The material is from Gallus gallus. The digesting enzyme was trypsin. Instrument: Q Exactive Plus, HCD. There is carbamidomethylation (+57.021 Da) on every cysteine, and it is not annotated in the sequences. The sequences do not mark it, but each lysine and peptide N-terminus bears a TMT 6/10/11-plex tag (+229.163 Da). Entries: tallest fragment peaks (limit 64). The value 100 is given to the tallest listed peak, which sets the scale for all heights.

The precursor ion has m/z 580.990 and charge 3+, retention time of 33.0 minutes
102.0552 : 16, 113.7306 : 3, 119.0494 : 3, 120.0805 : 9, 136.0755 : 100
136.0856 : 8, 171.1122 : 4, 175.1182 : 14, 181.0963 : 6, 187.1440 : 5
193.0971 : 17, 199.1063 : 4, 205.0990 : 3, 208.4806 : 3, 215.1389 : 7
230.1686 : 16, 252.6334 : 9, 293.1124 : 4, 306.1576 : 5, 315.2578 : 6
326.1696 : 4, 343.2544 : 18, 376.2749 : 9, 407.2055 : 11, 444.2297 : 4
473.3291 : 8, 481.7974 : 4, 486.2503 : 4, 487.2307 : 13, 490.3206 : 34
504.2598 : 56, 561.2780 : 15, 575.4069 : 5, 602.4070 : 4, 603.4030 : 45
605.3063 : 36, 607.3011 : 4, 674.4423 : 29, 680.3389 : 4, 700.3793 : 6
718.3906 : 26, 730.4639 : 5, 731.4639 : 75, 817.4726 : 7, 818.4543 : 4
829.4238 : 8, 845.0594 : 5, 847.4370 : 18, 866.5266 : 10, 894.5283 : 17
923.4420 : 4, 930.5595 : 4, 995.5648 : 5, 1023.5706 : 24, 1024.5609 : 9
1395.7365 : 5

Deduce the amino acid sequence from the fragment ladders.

The precursor at m/z 580.990, charge 3+, has a neutral mass of 1739.948 Da.

y series, read from the C-terminus, starting from water plus a proton (19.018):
y1 175.1182: +156.1004 = R
y2 306.1576: +131.0394 = M
y3 407.2055: +101.0479 = T
y4 504.2598: +97.0543 = P
y5 605.3063: +101.0465 = T
y6 718.3906: +113.0843 = L/I
y7 847.4370: +129.0464 = E
MH+ minus the last y ion: 893.52 = a gap that this step does not resolve

b ions read from the N-terminal end; the starting point is a proton (1.007):
b1 343.2544: +342.2471 = L/I with the terminal +229.16
b2 490.3206: +147.0662 = F
b3 603.4030: +113.0824 = L/I
b4 674.4423: +71.0393 = A
b5 731.4639: +57.0216 = G
b6 894.5283: +163.0644 = Y
b7 1023.5706: +129.0423 = E

LFLAGYELTPTMR is the matched peptide, and its calculated mass is 1739.948 Da. Note that the steps do not separate L from I.

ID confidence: confident
Fragment assignments: 102.0552 (imm(E)), 120.0805 (imm(F)), 136.0755 (imm(Y)), 171.1122 (internal TP-CO), 175.1182 (y1), 181.0963 (internal TP-H2O), 187.1440 (internal LT-CO), 199.1063 (internal TP), 215.1389 (internal LT), 230.1686 (cleaved tag), 252.6334 (y4^2), 293.1124 (internal YE), 306.1576 (y2), 315.2578 (a1), 343.2544 (b1), 407.2055 (y3), 486.2503 (y4-H2O), 487.2307 (y4-NH3), 490.3206 (b2), 504.2598 (y4), 575.4069 (a3), 603.4030 (b3), 605.3063 (y5), 674.4423 (b4), 700.3793 (y6-H2O), 718.3906 (y6), 731.4639 (b5), 829.4238 (y7-H2O), 847.4370 (y7), 866.5266 (a6), 894.5283 (b6), 1023.5706 (b7)